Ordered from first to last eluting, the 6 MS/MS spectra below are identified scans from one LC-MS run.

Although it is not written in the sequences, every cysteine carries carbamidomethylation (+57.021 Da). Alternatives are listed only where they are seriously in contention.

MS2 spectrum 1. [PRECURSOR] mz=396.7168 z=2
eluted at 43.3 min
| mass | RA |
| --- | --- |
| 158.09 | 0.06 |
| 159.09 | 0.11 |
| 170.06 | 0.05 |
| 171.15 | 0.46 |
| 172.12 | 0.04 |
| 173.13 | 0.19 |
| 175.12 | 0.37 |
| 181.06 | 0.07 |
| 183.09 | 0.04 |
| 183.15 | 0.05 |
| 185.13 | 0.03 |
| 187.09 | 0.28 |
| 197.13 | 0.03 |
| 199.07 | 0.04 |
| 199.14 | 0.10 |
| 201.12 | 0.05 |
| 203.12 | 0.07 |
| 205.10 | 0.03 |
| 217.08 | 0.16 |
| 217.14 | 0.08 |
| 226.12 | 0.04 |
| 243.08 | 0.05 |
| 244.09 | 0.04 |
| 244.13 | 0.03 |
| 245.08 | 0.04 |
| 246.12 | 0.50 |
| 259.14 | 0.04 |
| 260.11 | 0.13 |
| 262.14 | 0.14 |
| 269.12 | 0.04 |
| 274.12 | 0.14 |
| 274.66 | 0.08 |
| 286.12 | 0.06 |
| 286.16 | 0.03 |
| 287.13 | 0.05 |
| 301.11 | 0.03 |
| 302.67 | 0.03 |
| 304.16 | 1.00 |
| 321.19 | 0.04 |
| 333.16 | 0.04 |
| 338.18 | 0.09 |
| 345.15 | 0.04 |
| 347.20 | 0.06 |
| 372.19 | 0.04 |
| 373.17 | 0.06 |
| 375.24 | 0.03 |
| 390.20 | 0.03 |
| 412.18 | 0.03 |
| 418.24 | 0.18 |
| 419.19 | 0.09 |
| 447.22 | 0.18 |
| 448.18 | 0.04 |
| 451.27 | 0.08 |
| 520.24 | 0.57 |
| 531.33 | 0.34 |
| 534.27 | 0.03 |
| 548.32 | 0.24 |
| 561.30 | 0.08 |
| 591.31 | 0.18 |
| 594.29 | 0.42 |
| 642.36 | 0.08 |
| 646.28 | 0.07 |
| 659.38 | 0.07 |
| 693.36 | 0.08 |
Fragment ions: 262.14 [y2 +DK]; 390.20 [y3 +Q]; 447.22 [y4 +G]; 594.29 [y5 +F]; 693.36 [y6 +V]; 199.14 [b2 +VV]; 244.13 [y2-H2O]; 372.19 [y3-H2O]; 373.17 [y3-NH3]; 171.15 [a2]; 301.11 [internal-GQD]; 333.16 [internal-FGQ]; 448.18 [internal-FGQD]
Likeliest peptide: VVFGQDK (confidence 99%)
Precursor mass error: +1.6 ppm
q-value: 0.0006

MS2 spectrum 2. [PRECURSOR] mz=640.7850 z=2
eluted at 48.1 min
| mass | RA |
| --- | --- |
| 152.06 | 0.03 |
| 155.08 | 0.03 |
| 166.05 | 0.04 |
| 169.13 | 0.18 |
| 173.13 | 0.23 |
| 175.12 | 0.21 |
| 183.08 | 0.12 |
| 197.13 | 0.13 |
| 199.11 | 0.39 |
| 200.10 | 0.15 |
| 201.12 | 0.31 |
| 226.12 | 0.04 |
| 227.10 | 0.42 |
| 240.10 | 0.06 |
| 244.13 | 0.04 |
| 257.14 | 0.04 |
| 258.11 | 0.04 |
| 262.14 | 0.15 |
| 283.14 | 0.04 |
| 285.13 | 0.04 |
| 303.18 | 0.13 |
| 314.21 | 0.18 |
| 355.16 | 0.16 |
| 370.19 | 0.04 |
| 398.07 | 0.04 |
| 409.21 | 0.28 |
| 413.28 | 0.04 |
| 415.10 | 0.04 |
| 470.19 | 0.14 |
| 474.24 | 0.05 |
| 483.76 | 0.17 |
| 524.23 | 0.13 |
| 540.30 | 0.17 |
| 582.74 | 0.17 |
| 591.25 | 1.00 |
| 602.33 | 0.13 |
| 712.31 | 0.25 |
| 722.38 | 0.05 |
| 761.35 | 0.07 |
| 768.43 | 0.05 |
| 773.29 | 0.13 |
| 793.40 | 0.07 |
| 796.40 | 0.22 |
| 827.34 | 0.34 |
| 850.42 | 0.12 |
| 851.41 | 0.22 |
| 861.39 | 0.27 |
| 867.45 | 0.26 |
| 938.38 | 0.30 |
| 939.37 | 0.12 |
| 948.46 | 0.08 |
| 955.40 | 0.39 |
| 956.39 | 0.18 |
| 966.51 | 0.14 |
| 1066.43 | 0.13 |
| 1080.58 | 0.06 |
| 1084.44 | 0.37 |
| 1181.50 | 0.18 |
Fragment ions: 262.14 [y2 +DK]; 409.21 [y3 +F]; 524.23 [y4 +D]; 712.31 [y6 +ST]; 827.34 [y7 +D]; 955.40 [y8 +Q]; 1084.44 [y9 +E]; 1181.50 [y10 +P]; 591.25 [y10 2+]; 197.13 [b2 +VP]; 244.13 [y2-H2O]; 938.38 [y8-NH3]; 1066.43 [y9-H2O]; 582.74 [y10-NH3 2+]; 169.13 [a2]; 199.11 [internal-PE-CO]; 227.10 [internal-PE]; 240.10 [internal-EQ-H2O]; 258.11 [internal-EQ]; 355.16 [internal-PEQ]; 470.19 [internal-PEQD]
Likeliest peptide: VPEQDSTDFDK (confidence 99%)
Precursor mass error: -1.1 ppm
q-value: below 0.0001
Protein: Thiamine diphosphokinase (SPO1321, Q5LTU1)
Likely also present: TVIVAGHGAEAVR [z=2] - 175.12 [y1]; 201.12 [b2]; 314.21 [b3]; 413.28 [b4]; 602.33 [y6]; 796.40 [y8]; 867.45 [y9]; 966.51 [y10]

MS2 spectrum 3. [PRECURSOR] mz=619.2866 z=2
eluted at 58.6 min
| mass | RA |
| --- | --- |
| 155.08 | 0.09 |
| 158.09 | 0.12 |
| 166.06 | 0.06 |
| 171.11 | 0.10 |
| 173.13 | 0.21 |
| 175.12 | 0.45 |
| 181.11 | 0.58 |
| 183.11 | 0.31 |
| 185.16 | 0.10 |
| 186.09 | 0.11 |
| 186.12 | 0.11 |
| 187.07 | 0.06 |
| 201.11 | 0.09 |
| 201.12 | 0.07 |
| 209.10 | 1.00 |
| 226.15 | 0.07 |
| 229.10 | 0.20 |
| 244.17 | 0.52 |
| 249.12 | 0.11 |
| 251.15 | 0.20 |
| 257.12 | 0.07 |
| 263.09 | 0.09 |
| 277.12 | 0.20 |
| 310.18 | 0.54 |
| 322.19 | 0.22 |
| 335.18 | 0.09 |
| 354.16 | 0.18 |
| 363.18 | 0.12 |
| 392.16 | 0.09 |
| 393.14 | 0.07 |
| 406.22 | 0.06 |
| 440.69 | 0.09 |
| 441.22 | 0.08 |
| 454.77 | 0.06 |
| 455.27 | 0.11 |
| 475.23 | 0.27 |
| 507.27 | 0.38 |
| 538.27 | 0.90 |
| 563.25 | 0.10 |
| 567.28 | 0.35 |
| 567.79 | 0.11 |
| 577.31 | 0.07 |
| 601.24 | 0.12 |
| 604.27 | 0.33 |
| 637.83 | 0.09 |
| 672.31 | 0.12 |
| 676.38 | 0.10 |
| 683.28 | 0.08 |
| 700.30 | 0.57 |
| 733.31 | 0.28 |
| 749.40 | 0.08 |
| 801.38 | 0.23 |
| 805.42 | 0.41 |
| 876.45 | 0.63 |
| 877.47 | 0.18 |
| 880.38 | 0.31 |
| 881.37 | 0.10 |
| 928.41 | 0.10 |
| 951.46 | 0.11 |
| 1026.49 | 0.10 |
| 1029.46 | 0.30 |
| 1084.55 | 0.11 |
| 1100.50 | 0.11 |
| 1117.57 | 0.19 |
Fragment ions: 310.18 [y2 +YK]; 441.22 [y3 +M]; 538.27 [y4 +P]; 1029.46 [y8]; 1100.50 [y9 +A]; 209.10 [b2 +HA]; 601.24 [b5 +YDN]; 700.30 [b6 +V]; 928.41 [b8 +PM]; 354.16 [b3-H2O]; 683.28 [b6-NH3]; 181.11 [a2]; 672.31 [a6]; 392.16 [internal-PMY]; 393.14 [internal-YDN]
Likeliest peptide: HAYDNVPMYK (confidence 99%)
Precursor mass error: -0.9 ppm
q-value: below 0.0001
Protein: Phenylacetate-coenzyme A ligase (paaF, Q5LVG0)
Likely also present: GPAHAEVTGLMR [z=2] - 155.08 [b2]; 175.12 [y1]; 363.18 [b4]; 563.25 [b6]; 577.31 [y5]; 676.38 [y6]; 1084.55 [y10]

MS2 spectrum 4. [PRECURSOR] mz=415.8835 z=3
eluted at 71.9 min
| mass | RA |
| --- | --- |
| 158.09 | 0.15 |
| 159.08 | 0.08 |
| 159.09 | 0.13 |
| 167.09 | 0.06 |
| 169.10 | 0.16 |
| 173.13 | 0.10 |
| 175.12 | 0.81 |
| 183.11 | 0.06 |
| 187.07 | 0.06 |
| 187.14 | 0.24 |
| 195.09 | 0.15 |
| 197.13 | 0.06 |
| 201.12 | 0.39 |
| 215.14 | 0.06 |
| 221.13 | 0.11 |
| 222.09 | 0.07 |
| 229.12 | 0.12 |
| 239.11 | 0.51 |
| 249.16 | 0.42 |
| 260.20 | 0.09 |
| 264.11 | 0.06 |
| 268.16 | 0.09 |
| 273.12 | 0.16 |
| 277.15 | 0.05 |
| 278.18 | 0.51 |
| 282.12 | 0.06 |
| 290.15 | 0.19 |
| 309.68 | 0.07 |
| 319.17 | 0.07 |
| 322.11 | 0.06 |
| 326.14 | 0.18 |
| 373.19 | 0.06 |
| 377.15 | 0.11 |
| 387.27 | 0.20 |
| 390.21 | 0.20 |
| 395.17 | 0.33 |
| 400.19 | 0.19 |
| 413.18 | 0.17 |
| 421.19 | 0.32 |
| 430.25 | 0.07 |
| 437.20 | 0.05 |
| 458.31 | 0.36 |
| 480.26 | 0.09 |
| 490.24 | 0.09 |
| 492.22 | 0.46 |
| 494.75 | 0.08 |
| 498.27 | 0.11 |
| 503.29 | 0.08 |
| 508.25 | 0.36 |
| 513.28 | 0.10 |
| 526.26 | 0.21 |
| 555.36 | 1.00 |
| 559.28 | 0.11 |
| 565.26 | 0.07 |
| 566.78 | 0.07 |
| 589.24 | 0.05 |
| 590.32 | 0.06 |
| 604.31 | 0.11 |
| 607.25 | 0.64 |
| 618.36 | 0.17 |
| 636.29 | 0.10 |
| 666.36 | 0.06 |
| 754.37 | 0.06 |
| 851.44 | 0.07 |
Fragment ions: 260.20 [y2 +LK]; 503.29 [y4 +GW]; 666.36 [y5 +Y]; 851.44 [y7 +NA]; 494.75 [y8 2+ +H]; 566.78 [y10 2+ +SG]; 201.12 [b2 +IS]; 183.11 [b2-H2O]; 492.22 [b5-NH3]; 173.13 [a2]; 159.09 [imm. W]
Likeliest peptide: ISGHNAYGWLK (confidence 90%)
Precursor mass error: -1.2 ppm
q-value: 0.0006
Protein: Peptide chain release factor 2 (prfB, Q5LQA8)
Likely also present: THSSILDAMDR [z=3] - 175.12 [y1]; 239.11 [b2]; 290.15 [y2]; 326.14 [b3]; 413.18 [b4]; 421.19 [y3]; 526.26 [b5]; 607.25 [y5]; 754.37 [b7]

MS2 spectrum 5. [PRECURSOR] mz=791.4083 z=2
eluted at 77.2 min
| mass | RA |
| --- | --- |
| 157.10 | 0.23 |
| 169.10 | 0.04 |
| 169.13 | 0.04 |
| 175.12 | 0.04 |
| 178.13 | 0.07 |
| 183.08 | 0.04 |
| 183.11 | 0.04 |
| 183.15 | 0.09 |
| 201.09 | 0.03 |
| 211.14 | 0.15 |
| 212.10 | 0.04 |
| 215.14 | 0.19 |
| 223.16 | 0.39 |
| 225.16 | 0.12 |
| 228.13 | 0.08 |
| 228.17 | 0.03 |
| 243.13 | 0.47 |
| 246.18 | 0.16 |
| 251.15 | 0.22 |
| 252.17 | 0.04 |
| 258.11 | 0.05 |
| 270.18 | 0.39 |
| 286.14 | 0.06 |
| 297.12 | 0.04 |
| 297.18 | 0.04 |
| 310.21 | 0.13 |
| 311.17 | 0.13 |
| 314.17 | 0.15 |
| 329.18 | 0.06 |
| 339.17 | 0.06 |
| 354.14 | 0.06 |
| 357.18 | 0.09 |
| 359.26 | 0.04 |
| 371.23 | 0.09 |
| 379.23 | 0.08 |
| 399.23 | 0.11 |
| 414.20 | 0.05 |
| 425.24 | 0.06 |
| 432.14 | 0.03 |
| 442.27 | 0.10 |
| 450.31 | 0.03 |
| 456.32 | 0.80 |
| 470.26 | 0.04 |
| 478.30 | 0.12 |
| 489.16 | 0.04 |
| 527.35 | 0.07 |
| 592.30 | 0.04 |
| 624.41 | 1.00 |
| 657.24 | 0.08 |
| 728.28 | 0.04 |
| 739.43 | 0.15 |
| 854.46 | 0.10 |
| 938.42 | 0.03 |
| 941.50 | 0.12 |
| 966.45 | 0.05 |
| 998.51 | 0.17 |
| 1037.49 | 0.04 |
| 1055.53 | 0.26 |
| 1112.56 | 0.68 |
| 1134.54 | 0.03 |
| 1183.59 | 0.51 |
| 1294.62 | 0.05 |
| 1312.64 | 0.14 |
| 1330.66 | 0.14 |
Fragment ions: 246.18 [y2 +VK]; 359.26 [y3 +L]; 456.32 [y4 +P]; 527.35 [y5 +A]; 624.41 [y6 +P]; 739.43 [y7 +D]; 854.46 [y8 +D]; 941.50 [y9 +S]; 998.51 [y10 +G]; 1055.53 [y11 +G]; 1112.56 [y12 +G]; 1183.59 [y13 +A]; 592.30 [y13 2+]; 1312.64 [y14 +E]; 157.10 [b2 +GV]; 270.18 [b3 +L]; 399.23 [b4 +E]; 470.26 [b5 +A]; 228.17 [y2-H2O]; 1294.62 [y14-H2O]; 252.17 [b3-H2O]; 371.23 [a4]; 442.27 [a5]; 169.10 [internal-PA]; 183.08 [internal-EA-H2O]; 183.15 [internal-PL-CO]; 201.09 [internal-EA]; 211.14 [internal-PL]; 215.14 [internal-LE-CO]; 243.13 [internal-LE]; 258.11 [internal-EAG]; 310.21 [internal-PLV]; 314.17 [internal-LEA]; 379.23 [internal-PAPL]; 478.30 [internal-PAPLV]
Likeliest peptide: GVLEAGGGSDDPAPLVK (confidence 99%)
Precursor mass error: -1.6 ppm
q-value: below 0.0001
Protein: YicC family protein (SPO1944, Q5LS26)

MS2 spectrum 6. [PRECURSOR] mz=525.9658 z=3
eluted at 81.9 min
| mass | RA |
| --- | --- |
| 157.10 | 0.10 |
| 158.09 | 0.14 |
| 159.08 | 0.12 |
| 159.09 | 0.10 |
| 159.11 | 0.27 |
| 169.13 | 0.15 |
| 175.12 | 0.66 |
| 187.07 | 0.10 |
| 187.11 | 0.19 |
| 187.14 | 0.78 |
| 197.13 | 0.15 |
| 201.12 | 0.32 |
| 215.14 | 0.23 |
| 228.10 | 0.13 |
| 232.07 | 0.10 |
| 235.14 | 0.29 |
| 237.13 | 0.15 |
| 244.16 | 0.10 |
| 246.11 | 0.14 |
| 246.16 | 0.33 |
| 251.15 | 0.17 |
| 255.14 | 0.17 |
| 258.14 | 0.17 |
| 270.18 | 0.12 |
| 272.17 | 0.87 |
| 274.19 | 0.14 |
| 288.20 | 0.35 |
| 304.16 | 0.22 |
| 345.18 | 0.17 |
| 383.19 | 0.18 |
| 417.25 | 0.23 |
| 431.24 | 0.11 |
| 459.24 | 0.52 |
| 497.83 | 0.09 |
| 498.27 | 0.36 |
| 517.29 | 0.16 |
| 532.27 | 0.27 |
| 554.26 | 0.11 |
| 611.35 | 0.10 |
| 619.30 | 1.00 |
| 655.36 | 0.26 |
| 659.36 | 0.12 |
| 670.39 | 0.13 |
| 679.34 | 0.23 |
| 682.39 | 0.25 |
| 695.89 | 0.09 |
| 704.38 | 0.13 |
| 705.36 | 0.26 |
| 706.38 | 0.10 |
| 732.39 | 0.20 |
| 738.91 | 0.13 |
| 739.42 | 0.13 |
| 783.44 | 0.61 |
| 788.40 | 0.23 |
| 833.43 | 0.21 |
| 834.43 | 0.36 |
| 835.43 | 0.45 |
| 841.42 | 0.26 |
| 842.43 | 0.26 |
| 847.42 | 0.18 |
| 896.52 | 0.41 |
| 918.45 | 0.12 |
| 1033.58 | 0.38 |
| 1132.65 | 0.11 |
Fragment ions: 175.12 [y1 +R]; 272.17 [y2 +P]; 498.27 [y4 +PE]; 611.35 [y5 +L]; 682.39 [y6 +A]; 783.44 [y7 +T]; 896.52 [y8 +L]; 1033.58 [y9 +H]; 517.29 [y9 2+]; 1132.65 [y10 +V]; 738.91 [y14 2+]; 187.11 [b2 +VS]; 345.18 [b4 +SA]; 158.09 [y1-NH3]; 255.14 [y2-NH3]; 159.11 [a2]; 228.10 [internal-SSA-H2O]; 246.11 [internal-SSA]; 258.14 [internal-SAV]; 270.18 [internal-AVV]; 739.42 [y14 2+ 13C]
Likeliest peptide: VSSAVVHLTALPEPR (confidence 99%)
Precursor mass error: -1.6 ppm
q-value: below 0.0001
Protein: Ribosomal RNA small subunit methyltransferase A (rsmA, Q5LQN0)
Likely also present: KVCAPVADISDELR [z=3] - 288.20 [y2]; 417.25 [y3]; 459.24 [b4]; 532.27 [y4]; 619.30 [y5]; 655.36 [b6]; 732.39 [y6]; 841.42 [b8]; 847.42 [y7]; 918.45 [y8]

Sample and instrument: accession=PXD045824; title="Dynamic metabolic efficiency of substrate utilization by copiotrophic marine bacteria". Species in the dataset: Alteromonas macleodii and Ruegeria pomeroyi DSS-3. The enzyme used for digestion was trypsin. Instrument: Orbitrap Fusion.